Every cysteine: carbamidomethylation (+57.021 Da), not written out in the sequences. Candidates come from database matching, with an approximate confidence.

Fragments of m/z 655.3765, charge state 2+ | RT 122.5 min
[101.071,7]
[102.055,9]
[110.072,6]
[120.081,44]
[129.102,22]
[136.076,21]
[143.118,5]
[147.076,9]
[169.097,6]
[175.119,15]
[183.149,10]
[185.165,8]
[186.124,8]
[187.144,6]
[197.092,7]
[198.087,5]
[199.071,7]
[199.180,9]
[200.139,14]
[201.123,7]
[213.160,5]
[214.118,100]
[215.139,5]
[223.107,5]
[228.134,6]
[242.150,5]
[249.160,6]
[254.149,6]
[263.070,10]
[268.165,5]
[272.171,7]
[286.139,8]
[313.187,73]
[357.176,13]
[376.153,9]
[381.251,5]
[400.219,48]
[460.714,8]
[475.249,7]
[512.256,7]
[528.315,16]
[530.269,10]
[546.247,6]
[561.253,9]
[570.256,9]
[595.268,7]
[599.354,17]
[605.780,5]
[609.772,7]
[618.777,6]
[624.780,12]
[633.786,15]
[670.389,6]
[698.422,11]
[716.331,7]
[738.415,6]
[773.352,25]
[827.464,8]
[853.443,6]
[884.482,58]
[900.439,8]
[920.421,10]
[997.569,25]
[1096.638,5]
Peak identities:
m/z 147.08: y1
m/z 400.22: y4
m/z 528.32: y5
m/z 599.35: y6
m/z 698.42: y7
m/z 827.46: y8
m/z 884.48: y9
m/z 997.57: y10
m/z 1096.64: y11
m/z 214.12: b2
m/z 313.19: b3
m/z 228.13: y2-H2O
m/z 286.14: y3-NH3
m/z 197.09: b2-NH3
m/z 186.12: a2
m/z 185.17: internal VI-CO
m/z 200.14: internal AK
m/z 213.16: internal VI
m/z 254.15: internal PGV
m/z 357.18: internal GEVA
m/z 101.07: Q immonium
m/z 102.06: E immonium
Assignment: VNVIGEVAKPGVQ (very strong, 99%)
Modified residues: none; Calculated mass: 1308.7402 Da; Mass error: -1.3 ppm; Backbone bonds with an ion: 9 of 12; Order not fixed by the main ion series: V1-N2, P10-V12

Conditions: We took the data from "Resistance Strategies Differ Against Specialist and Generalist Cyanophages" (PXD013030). Proteolysis was carried out with trypsin. The spectra come from Q Exactive, and fragmentation was by HCD.